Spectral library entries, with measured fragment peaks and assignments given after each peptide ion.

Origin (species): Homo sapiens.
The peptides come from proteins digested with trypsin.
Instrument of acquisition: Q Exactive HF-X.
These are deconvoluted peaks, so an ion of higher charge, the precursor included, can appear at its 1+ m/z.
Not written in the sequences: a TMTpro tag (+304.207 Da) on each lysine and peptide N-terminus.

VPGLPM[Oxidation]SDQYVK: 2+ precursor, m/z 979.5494
110.072=3.97
138.055=5.28
155.082=5.27
168.066=1.52
173.150=1.72
175.119=6.38
179.170=2.80
181.097=2.09
230.170=19.56
232.177=3.26
233.180=8.14
233.187=1.35
244.093=1.67
245.096=4.66
248.194=3.35
268.165=3.83 <internal-PGL>
300.438=1.99
300.452=1.67
304.231=4.05
305.214=35.18 <whole tag>
323.225=7.05
362.236=2.83
376.251=2.52
376.288=46.95 <a1>
383.157=4.02
388.287=6.66
390.304=1.95
404.283=100.00 <b1>
406.263=3.14
418.300=3.16
433.274=1.51
434.257=8.01
447.155=4.16 <internal-PM[Oxidation]SD>
451.320=47.80 <y1>
462.300=1.95
490.294=6.05
501.336=1.49 <b2>
511.214=1.50
522.358=1.49
548.301=7.73
548.373=1.58
550.390=14.77 <y2>
558.358=11.00 <b3>
565.365=1.35
575.215=1.88 <internal-PM[Oxidation]SDQ>
614.351=7.37
633.391=2.22
643.447=9.47 <a4>
650.315=3.12
661.385=6.17
671.442=19.14 <b4>
674.279=3.83
713.453=11.50 <y3>
714.312=1.42
715.315=1.50
723.425=1.71
727.435=10.60
773.348=1.74
778.415=2.07
790.429=7.84
824.485=3.11 <y4-NH3>
825.487=3.37
840.517=3.94
841.512=12.96 <y4>
864.498=2.39
911.557=3.96
919.468=6.27
942.441=1.81
956.538=5.35 <y5>
981.556=1.96
1020.517=2.49
1040.508=3.92
1040.600=1.93
1043.568=7.87 <y6>
1048.511=11.71
1063.528=2.49
1067.535=4.30
1119.551=15.53
1126.606=2.40 <y7-CH4SO>
1169.640=2.59
1195.631=1.80
1223.661=30.79 <y8-CH4SO>
1232.635=9.33
1287.657=14.06 <y8>
1298.682=1.94
1330.685=2.36
1333.705=1.85
1335.695=2.49
1337.742=1.48
1345.716=3.46
1411.765=1.82
1473.814=1.40
1490.820=34.01 <y11-CH4SO>
1555.819=7.43
1733.957=5.56
1738.971=7.86
1779.924=2.04
1797.929=12.47
1802.944=13.48
1895.099=7.13
Match confidence: 99%

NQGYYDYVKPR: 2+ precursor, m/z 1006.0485
112.087=2.17 <R-NH3 immonium>
136.076=1.28 <Y immonium>
173.150=1.18
175.119=5.60 <y1>
209.204=1.01
230.170=11.06
232.177=2.40
233.180=4.06
248.194=1.02
255.145=1.78 <y2-NH3>
272.172=13.49 <y2>
305.214=8.78 <whole tag>
388.288=4.38
391.262=3.63 <a1>
419.257=14.92 <b1>
436.284=2.33
451.320=2.28
461.304=1.14
519.321=4.32 <a2>
530.363=2.25
532.379=1.26
547.316=7.10 <b2>
548.372=1.33
560.373=1.54
604.338=6.00 <b3>
644.441=1.45
687.448=5.06 <y3-NH3>
695.442=4.58 <internal-YVK>
704.474=6.05 <y3>
739.406=5.13 <a4>
767.402=6.14 <b4>
786.517=1.41 <y4-NH3>
803.543=4.32 <y4>
806.469=2.24
811.486=2.01
930.466=2.76 <b5>
949.580=5.17 <y5-NH3>
965.602=1.48
966.606=72.95 <y5>
973.532=1.72
1028.464=1.35 <b6-NH3>
1045.491=15.60 <b6>
1064.606=3.80 <y6-NH3>
1081.633=6.63 <y6>
1180.561=1.33 <a7>
1193.617=2.00
1208.555=4.64 <b7>
1244.697=8.02 <y7>
1307.623=4.81 <b8>
1324.650=1.08
1407.760=5.12 <y8>
1464.781=13.16 <y9>
1566.779=1.03
1574.835=1.15 <y10-H2O>
1575.815=4.17 <y10-NH3>
1578.786=3.79
1583.803=6.49
1592.840=5.92 <y10>
1672.825=1.72
1683.829=1.02
1689.856=3.28
1697.860=1.94
1706.887=5.33
1739.925=5.96 <b9>
1763.903=1.98
1778.915=5.21
1781.927=6.19
1789.920=1.73
1794.933=1.00
1819.919=1.05
1831.943=1.76
1832.930=15.31
1837.945=20.21
1849.954=71.00
1854.968=100.00
1863.938=1.05
1876.964=1.32
1879.958=8.19
1994.065=11.83
2011.090=68.26 <p>
Match confidence: 99%